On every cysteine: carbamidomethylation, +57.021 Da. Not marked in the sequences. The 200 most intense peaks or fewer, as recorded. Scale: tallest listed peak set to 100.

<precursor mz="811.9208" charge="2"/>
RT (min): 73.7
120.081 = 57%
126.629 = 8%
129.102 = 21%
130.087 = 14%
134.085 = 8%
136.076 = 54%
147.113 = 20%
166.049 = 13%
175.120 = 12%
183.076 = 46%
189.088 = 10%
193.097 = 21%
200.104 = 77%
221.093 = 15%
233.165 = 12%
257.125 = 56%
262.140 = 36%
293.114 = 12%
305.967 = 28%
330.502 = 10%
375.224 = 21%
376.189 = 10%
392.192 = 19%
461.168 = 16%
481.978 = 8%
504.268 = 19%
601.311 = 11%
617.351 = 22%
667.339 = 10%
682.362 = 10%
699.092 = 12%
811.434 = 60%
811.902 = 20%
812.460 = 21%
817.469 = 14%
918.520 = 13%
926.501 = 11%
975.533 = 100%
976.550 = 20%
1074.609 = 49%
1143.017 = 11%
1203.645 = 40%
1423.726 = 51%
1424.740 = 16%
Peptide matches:
- AQGYEVGTSLLEIDK: 0.99
Calculated monoisotopic mass: 1621.8199 Da
Cleavages seen: 12 of 14
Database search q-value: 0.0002
From protein: Phosphoglycerate kinase (pgk, Q181T8)
Protein positions: 234-248
Measured neutral mass: 1621.827 Da
Peak assignments: 147.11 [y1], 262.14 [y2], 375.22 [y3], 504.27 [y4], 617.35 [y5], 817.47 [y7], 918.52 [y8], 975.53 [y9], 1074.61 [y10], 1203.65 [y11], 1423.73 [y13], 200.10 [b2], 257.13 [b3], 129.10 [y1-18], 130.09 [y1-17], 183.08 [b2-17], 189.09 [int. TS], 193.10 [int. GY-28], 221.09 [int. GY], 293.11 [int. YE], 136.08 [Imm-Y], 1424.74 [y13 13C]

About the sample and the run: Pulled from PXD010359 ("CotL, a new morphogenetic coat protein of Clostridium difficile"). The biological material was derived from Clostridioides difficile 630. Recorded for this sample: strain: 630; material: spores; extract: total spore proteins, urea 8 M. The protease used was trypsin. How were the spectra acquired? On Q Exactive HF, using HCD.